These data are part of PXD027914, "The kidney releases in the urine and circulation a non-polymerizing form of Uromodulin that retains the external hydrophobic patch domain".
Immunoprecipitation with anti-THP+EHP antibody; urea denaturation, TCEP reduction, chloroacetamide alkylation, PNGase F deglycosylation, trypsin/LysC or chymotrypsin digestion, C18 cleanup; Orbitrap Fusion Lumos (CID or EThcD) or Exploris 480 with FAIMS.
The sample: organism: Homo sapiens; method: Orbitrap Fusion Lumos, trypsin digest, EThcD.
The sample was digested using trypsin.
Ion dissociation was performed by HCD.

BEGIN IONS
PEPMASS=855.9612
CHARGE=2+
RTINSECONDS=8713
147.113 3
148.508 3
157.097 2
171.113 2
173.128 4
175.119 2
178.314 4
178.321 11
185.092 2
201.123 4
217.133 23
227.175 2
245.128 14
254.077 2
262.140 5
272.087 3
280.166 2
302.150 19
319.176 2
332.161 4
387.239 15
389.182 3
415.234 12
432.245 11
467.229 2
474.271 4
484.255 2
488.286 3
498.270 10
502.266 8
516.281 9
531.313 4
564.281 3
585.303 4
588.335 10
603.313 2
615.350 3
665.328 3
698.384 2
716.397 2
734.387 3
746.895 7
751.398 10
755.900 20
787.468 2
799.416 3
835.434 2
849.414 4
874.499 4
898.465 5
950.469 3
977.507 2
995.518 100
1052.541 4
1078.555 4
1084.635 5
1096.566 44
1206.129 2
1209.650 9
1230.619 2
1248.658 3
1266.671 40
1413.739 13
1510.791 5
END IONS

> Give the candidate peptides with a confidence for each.
ISPFGLTPFYGVGLDK (prob. 99%)

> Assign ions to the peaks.
147.113	y1+
262.140	y2+
432.245	y4+
531.313	y5+
588.335	y6+
751.398	y7+
898.465	y8+
995.518	y9+
1096.566	y10+
1209.650	y11+
1266.671	y12+
1413.739	y13+
1510.791	y14+
755.900	y14++
799.416	y15++
201.123	b2+
502.266	b5+
615.350	b6+
716.397	b7+
977.507	y9-H2O+
1078.555	y10-H2O+
1248.658	y12-H2O+
746.895	y14-H2O++
280.166	b3-H2O+
484.255	b5-H2O+
698.384	b7-H2O+
173.128	a2+
474.271	a5+
157.097	int(GV)
171.113	int(GL)
185.092	int(SP)
217.133	int(PF-CO)
245.128	int(PF)
302.150	int(PFG)
332.161	int(SPF)
389.182	int(SPFG)
415.234	int(PFGL)
467.229	int(FYGV)
516.281	int(PFGLT)
564.281	int(PFYGV)

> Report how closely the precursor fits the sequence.
Theoretical m/z 855.9587; mass error +2.9 ppm.

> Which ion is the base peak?
It is y9+ at m/z 995.518: the last 9 residues (PFYGVGLDK), charge 1+.

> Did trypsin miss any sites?
None were missed.